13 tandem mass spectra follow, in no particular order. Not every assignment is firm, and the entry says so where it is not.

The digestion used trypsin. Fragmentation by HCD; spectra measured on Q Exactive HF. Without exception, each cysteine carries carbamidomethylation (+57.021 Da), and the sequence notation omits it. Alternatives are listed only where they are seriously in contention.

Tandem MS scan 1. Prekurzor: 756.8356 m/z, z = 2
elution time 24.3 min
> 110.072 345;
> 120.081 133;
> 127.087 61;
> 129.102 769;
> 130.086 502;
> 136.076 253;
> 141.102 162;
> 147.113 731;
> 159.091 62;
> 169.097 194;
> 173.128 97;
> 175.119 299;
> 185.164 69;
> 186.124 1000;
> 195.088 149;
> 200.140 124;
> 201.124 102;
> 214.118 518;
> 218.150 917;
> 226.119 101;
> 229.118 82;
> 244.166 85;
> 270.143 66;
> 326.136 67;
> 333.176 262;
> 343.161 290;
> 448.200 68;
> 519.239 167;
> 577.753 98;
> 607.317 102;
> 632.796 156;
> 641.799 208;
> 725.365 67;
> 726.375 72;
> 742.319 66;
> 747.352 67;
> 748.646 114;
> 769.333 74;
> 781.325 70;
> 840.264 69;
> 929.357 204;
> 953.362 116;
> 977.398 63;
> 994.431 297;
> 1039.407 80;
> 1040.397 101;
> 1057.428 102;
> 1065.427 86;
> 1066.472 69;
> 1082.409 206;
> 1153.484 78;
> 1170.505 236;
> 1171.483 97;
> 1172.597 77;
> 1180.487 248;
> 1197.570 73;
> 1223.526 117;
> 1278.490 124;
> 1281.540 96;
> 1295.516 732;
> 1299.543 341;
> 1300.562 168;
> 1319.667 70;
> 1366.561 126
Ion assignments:
- 129.10: y1-H2O+
- 130.09: y1-NH3+
- 147.11: y1+
- 186.12: a2+
- 200.14: y2-H2O+
- 201.12: y2-NH3+
- 214.12: b2+
- 218.15: y2+
- 229.12: int(VE)
- 326.14: b3-NH3+
- 333.18: y3+
- 343.16: b3+
- 448.20: y4+
- 519.24: y5+
- 769.33: y7+
- 929.36: y8+
- 977.40: b8-NH3+
- 994.43: b8+
- 1039.41: y9-H2O+
- 1040.40: y9-NH3+
- 1057.43: y9+
- 1153.48: y10-NH3+
- 1170.51: y10+
- 1180.49: b10+
- 1278.49: b11-NH3+
- 1281.54: y11-H2O+
- 1295.52: b11+
- 1299.54: y11+
- 1366.56: b12+
Shortlist: {"NVELQCLDADDAK with a sodium ion in place of a proton (+21.982 Da) (unlocalised)": "90%"}

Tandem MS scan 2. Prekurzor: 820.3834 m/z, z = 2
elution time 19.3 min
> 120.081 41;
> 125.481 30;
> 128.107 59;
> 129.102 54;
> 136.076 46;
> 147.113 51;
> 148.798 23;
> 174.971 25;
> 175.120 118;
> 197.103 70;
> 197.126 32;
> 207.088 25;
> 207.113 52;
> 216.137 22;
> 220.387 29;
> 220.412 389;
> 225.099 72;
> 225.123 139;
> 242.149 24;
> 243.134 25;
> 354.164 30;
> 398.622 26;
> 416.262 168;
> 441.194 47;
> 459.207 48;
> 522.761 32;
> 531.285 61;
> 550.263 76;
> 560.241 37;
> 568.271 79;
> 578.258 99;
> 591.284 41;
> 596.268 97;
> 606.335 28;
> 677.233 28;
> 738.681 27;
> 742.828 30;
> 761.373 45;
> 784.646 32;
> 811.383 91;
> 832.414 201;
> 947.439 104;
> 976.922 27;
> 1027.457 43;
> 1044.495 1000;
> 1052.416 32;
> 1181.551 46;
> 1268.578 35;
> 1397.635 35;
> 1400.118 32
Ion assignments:
- 128.11: a1+
- 175.12: y1+
- 197.10: int(SH-CO)
- 207.09: int(SH-H2O)
- 225.10: int(SH)
- 225.12: b2-H2O+
- 242.15: int(LQ)
- 243.13: b2+
- 354.16: b3-H2O+
- 416.26: y3+
- 441.19: b4-H2O+
- 459.21: b4+
- 522.76: y9++
- 531.29: y4+
- 568.27: a5+
- 578.26: b5-H2O+
- 591.28: y10++
- 596.27: b5+
- 742.83: y13++
- 761.37: y6+
- 811.38: p-H2O++
- 832.41: y7+
- 947.44: y8+
- 1027.46: y9-NH3+
- 1044.50: y9+
- 1181.55: y10+
- 1268.58: y11+
- 1397.64: y12+
Shortlist: {"[Acetyl]-LSESHPDATEDLQR": "90%"}

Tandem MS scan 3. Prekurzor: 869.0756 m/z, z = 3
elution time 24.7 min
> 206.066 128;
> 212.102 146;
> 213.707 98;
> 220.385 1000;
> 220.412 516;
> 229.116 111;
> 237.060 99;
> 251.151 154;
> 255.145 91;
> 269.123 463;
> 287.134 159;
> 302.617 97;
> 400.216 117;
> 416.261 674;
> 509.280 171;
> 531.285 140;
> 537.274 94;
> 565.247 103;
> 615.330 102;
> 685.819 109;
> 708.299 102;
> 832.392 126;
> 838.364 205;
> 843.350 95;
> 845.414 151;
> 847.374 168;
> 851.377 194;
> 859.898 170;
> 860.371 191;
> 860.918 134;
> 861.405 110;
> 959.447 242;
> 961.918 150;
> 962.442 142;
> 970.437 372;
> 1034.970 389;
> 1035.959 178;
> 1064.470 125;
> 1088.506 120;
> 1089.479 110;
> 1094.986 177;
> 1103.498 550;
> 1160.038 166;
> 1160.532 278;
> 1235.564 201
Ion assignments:
- 229.12: int(DL)
- 251.15: int(LH)
- 269.12: b3-H2O+
- 287.13: b3+
- 400.22: b4+
- 416.26: y3+
- 509.28: a5+
- 531.29: y4+
- 537.27: b5+
- 565.25: b10++
- 685.82: b12++
- 845.41: y7+
- 959.45: y8+
- 1034.97: y17++
- 1088.51: y9+
- 1094.99: y18-NH3++
- 1103.50: y18++
- 1160.04: y19++
- 1160.53: y19++ M+1
- 1235.56: y10+
Shortlist: {"GTQLHEANQQLQFENNAEDLQR with a sodium ion in place of a proton (+21.982 Da); the site is not settled": "40%"}

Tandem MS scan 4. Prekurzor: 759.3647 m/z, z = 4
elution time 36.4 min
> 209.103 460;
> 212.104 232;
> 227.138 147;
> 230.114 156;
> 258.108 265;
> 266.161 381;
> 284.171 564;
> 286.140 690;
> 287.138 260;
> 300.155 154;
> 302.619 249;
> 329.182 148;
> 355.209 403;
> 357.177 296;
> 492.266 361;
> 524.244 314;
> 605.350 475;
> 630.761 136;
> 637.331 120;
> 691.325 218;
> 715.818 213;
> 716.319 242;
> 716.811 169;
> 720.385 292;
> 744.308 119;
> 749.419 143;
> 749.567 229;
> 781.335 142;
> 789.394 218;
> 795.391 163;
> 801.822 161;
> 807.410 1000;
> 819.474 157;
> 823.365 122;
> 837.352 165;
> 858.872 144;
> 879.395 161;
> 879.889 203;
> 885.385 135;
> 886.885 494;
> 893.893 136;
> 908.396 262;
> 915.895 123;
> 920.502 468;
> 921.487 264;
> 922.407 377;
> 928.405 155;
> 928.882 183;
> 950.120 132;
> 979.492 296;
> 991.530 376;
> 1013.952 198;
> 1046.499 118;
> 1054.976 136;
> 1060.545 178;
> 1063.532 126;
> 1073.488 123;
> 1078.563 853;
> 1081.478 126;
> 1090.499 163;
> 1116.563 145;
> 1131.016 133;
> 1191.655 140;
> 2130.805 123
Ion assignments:
- 209.10: int(AH)
- 212.10: int(PN)
- 258.11: int(ADA)
- 266.16: y2-H2O+
- 284.17: y2+
- 286.14: b3+
- 287.14: int(TNA)
- 300.16: int(DAL)
- 329.18: a4+
- 355.21: y3+
- 357.18: b4+
- 492.27: y4+
- 605.35: y5+
- 715.82: b14++
- 716.32: b14++ M+1
- 720.39: y6+
- 781.34: b15++
- 789.39: y7-H2O+
- 807.41: y7+
- 879.40: y16++
- 879.89: y16++ M+1
- 886.89: b17++
- 920.50: y8+
- 922.41: b18++
- 928.41: y17-NH3++
- 991.53: y9+
- 1013.95: b20-NH3++
- 1054.98: y19++
- 1060.55: y10-H2O+
- 1078.56: y10+
- 1081.48: y20-H2O++
- 1090.50: y20++
- 1131.02: y21-H2O++
- 1191.66: y11+
Shortlist: {"VADALTNAVAHVDDMPNALSALSDLHAHK with a calcium ion in place of two protons (+37.947 Da); the site is not settled": "90%"}

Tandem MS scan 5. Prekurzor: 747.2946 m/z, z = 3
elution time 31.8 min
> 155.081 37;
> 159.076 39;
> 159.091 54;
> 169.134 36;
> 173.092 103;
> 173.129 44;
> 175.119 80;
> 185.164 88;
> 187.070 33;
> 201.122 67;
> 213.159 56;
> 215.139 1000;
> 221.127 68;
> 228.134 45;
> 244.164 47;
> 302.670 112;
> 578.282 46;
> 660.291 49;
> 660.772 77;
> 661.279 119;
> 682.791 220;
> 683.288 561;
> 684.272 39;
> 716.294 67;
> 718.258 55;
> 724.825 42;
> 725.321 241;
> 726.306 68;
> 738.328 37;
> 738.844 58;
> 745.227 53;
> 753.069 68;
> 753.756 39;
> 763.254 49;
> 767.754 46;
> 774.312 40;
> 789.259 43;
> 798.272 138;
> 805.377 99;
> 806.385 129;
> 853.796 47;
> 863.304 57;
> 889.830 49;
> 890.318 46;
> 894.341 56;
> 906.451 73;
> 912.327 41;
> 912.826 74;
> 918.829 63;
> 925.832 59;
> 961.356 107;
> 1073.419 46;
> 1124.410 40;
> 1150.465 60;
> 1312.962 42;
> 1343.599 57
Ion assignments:
- 155.08: b2-H2O+
- 173.09: b2+
- 215.14: y2+
- 774.31: y13++
- 789.26: b13-H2O++
- 798.27: b13++
- 853.80: b14-H2O++
- 894.34: y15-H2O++
- 912.33: b15++
- 912.83: b15++ M+1
- 961.36: y8+
- 1150.47: b10+
Shortlist: {"ATFDEEEGRDEYDEVAMPV with a calcium ion in place of two protons (+37.947 Da); the site is not settled": "40%"}

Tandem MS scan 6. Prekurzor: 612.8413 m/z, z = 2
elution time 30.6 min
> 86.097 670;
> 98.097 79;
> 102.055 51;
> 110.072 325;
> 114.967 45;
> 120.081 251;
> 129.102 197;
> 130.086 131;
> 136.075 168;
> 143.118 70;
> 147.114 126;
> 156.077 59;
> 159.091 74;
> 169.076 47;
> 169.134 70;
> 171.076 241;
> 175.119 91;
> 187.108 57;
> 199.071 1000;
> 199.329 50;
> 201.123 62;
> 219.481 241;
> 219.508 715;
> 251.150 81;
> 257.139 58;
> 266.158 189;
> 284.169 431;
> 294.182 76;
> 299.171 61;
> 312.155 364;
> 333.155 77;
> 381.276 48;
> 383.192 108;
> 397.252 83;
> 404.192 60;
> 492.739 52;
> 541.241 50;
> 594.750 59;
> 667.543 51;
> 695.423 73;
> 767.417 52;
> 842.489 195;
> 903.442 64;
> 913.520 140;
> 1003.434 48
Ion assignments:
- 86.10: imm. L/I
- 110.07: imm. H
- 120.08: imm. F
- 129.10: y1-H2O+
- 130.09: y1-NH3+
- 147.11: y1+
- 171.08: a2+
- 199.07: b2+
- 251.15: int(IH)
- 266.16: y2-H2O+
- 284.17: y2+
- 299.17: int(NAL)
- 312.16: b3+
- 333.16: int(AFN)
- 383.19: b4+
- 397.25: y3+
- 404.19: int(AFNA)
- 695.42: y6+
- 842.49: y7+
- 913.52: y8+
Shortlist: {"[Delta:H(2)C(2)]-DGLAFNALIHK": "85%"}

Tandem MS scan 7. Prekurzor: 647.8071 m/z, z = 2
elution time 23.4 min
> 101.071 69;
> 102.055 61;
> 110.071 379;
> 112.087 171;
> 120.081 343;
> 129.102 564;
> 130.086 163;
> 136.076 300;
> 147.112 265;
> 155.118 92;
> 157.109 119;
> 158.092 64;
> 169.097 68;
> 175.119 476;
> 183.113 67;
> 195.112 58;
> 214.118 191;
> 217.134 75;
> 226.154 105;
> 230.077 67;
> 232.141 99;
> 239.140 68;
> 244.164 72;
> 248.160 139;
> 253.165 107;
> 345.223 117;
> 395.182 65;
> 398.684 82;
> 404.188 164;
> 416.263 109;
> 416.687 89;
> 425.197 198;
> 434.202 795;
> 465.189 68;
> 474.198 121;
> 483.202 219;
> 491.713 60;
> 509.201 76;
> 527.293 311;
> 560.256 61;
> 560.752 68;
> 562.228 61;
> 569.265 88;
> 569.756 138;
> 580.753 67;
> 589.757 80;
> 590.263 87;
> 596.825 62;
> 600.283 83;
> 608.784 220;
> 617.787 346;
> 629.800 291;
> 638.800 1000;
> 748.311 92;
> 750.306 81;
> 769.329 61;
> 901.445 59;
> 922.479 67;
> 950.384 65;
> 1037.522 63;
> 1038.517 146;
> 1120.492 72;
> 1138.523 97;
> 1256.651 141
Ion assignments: no assignments
Shortlist: unidentified

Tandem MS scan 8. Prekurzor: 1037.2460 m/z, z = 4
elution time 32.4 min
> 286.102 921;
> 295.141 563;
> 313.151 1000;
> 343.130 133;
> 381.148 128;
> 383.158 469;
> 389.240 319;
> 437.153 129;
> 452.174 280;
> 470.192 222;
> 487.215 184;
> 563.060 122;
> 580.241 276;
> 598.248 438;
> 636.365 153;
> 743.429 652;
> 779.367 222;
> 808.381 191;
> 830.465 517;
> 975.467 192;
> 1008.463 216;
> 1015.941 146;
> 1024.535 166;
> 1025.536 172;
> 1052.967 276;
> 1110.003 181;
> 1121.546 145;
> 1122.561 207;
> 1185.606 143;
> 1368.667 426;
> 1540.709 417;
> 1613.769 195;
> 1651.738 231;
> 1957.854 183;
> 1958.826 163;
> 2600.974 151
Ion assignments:
- 286.10: b3+
- 295.14: int(PSQ-H2O)
- 313.15: int(PSQ)
- 383.16: b4+
- 389.24: y3+
- 452.17: b5-H2O+
- 470.19: b5+
- 580.24: b6-H2O+
- 598.25: b6+
- 743.43: y7+
- 808.38: b8+
- 830.47: y8+
- 1024.54: y10+
- 1025.54: y10+ M+1
- 1052.97: y20++
- 1368.67: y14+
- 1540.71: y16+
- 1651.74: y17-NH3+
- 1957.85: y19+
Shortlist: {"[Delta:H(2)C(2)]-SGDPSQPLLPQHSSLETQLFCEQGDGGTEGHSPSGILEK": "40%"}

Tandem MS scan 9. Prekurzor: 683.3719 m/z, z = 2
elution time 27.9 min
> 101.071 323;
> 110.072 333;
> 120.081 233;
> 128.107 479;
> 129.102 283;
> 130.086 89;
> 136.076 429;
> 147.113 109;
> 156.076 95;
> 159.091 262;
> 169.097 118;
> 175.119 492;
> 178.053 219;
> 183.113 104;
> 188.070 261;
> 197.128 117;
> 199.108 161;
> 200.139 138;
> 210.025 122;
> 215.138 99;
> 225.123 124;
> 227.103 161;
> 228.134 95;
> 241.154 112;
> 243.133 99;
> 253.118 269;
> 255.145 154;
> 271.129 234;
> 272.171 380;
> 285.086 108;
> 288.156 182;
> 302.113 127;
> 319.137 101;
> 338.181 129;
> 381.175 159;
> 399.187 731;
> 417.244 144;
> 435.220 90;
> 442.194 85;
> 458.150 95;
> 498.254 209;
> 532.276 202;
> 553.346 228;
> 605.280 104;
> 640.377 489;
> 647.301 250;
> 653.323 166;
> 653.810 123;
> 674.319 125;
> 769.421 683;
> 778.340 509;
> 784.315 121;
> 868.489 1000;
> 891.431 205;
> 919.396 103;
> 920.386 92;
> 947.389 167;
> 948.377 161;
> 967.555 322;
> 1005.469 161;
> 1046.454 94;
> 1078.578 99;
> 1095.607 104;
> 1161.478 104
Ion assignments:
- 101.07: imm. Q
- 128.11: a1+
- 169.10: int(PA)
- 175.12: y1+
- 200.14: int(QV-CO)
- 228.13: int(QV)
- 243.13: a2+
- 253.12: b2-H2O+
- 255.15: y2-NH3+
- 271.13: b2+
- 272.17: y2+
- 381.18: b3-H2O+
- 399.19: b3+
- 498.25: b4+
- 553.35: y5+
- 640.38: y6+
- 769.42: y7+
- 868.49: y8+
- 967.56: y9+
- 1078.58: y10-NH3+
- 1095.61: y10+
Shortlist: {"[Acetyl]-LDQVVESPAIPR": "80%"}

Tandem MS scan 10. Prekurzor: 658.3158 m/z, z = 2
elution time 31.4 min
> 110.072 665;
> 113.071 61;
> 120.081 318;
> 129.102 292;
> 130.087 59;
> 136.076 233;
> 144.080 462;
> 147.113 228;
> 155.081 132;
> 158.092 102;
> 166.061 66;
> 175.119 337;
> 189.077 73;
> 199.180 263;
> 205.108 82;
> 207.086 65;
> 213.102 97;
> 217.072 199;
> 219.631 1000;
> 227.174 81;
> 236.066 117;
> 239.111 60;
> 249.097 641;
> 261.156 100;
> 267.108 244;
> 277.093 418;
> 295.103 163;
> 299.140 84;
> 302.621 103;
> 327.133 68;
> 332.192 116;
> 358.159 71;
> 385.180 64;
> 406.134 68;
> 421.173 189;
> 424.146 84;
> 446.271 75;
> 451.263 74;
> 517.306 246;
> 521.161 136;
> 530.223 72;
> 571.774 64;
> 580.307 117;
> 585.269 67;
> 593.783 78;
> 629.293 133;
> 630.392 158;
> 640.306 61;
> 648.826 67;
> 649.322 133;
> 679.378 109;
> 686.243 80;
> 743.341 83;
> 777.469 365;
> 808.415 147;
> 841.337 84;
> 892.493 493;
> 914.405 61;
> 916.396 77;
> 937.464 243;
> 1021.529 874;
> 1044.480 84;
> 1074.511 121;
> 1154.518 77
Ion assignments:
- 110.07: imm. H
- 120.08: imm. F
- 158.09: y1-NH3+
- 175.12: y1+
- 267.11: a2+
- 277.09: b2-H2O+
- 295.10: b2+
- 406.13: b3-H2O+
- 424.15: b3+
- 446.27: y4+
- 517.31: y5+
- 521.16: b4-H2O+
- 630.39: y6+
- 649.32: p-H2O++
- 686.24: b5+
- 777.47: y7+
- 892.49: y8+
- 1021.53: y9+
Shortlist: {"[Acetyl]-DHEDFLASLAR": "80%"}

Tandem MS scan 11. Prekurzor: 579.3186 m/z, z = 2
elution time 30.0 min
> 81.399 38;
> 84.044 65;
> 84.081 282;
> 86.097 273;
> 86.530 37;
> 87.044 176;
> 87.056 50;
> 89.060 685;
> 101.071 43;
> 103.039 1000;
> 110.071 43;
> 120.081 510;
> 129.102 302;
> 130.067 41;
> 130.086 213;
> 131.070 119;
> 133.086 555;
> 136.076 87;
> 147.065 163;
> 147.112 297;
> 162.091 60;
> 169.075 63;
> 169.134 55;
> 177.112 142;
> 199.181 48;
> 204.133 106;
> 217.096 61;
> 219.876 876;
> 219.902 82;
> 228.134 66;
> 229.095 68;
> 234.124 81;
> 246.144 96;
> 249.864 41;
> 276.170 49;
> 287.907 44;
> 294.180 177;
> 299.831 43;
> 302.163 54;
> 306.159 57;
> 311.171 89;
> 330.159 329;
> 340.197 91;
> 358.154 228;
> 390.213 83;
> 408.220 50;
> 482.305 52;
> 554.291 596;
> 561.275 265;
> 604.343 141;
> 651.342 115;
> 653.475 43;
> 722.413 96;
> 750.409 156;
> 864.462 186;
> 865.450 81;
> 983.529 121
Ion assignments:
- 84.04: imm. E-H2O
- 84.08: imm. K-NH3
- 120.08: imm. F
- 129.10: y1-H2O+
- 130.09: y1-NH3+
- 147.11: y1+
- 276.17: y2-H2O+
- 294.18: y2+
- 311.17: int(PVGG)
- 390.21: y4-H2O+
- 408.22: y4+
- 554.29: b5+
- 604.34: y6+
- 651.34: b6+
- 722.41: a7+
- 750.41: b7+
- 864.46: b9+
Shortlist: {"[Formyl]-TPVEVPVGGFK": "85%"}

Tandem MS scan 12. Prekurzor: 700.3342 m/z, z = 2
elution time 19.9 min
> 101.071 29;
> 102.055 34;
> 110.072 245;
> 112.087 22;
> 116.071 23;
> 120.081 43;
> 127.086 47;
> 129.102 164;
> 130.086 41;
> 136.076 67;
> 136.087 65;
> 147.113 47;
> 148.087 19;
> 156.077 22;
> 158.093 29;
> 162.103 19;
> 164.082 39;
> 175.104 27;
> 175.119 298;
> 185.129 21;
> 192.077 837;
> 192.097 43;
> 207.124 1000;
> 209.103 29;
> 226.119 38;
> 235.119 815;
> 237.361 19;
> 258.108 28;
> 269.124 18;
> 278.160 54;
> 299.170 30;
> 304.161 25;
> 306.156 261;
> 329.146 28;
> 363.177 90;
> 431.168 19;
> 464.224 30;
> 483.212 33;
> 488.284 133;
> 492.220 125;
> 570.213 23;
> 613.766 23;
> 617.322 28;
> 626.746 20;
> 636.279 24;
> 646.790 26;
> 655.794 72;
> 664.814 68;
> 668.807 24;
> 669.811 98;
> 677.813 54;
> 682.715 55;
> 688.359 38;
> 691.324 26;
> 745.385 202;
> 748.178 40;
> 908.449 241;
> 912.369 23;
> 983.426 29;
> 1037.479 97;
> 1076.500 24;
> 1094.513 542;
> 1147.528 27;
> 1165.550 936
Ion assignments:
- 102.06: imm. E
- 112.09: imm. R-NH3
- 158.09: y1-NH3+
- 175.12: y1+
- 306.16: y2+
- 363.18: y3+
- 492.22: y4+
- 636.28: y10++
- 691.32: p-H2O++
- 908.45: b7+
- 1037.48: b8+
- 1076.50: b9-H2O+
- 1094.51: b9+
Shortlist: {"KKLEEELEGMR + a calcium ion in place of two protons (+37.947 Da) (site open)": "90%"}

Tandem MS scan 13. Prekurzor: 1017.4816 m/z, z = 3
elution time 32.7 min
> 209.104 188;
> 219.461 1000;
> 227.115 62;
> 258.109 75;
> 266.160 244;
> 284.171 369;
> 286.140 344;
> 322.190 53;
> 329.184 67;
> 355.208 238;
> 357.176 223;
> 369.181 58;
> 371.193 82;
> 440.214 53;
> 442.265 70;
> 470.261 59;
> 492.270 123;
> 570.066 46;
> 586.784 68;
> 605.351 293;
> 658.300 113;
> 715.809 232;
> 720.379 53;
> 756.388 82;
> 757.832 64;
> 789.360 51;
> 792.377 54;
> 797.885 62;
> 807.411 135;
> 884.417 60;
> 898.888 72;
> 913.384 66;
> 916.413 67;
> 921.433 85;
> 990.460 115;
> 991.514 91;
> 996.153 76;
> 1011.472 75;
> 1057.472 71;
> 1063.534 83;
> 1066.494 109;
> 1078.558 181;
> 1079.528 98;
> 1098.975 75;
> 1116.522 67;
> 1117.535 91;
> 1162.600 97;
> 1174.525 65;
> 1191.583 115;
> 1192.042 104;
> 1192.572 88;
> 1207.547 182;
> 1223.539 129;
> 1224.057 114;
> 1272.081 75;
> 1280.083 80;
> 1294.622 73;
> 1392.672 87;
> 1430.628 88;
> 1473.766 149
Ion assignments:
- 209.10: int(AH)
- 258.11: int(ADA)
- 266.16: y2-H2O+
- 284.17: y2+
- 286.14: b3+
- 329.18: a4+
- 355.21: y3+
- 357.18: b4+
- 371.19: int(ADAL)
- 442.27: a5+
- 470.26: b5+
- 492.27: y4+
- 605.35: y5+
- 658.30: b13++
- 715.81: b14++
- 720.38: y6+
- 756.39: b8+
- 807.41: y7+
- 991.51: y9+
- 996.15: p-CH4SO+++
- 1011.47: p-H2O+++
- 1057.47: b21-NH3++
- 1063.53: b11+
- 1078.56: y10+
- 1162.60: b12+
- 1174.53: y22-H2O++
- 1223.54: b24++
- 1280.08: b25++
- 1430.63: b14+
- 1473.77: y14+
Shortlist: {"VADALTNAVAHVDDM[Oxidation]PNALSALSDLHAHK plus a calcium ion in place of two protons (+37.947 Da), site not determined": "90%"}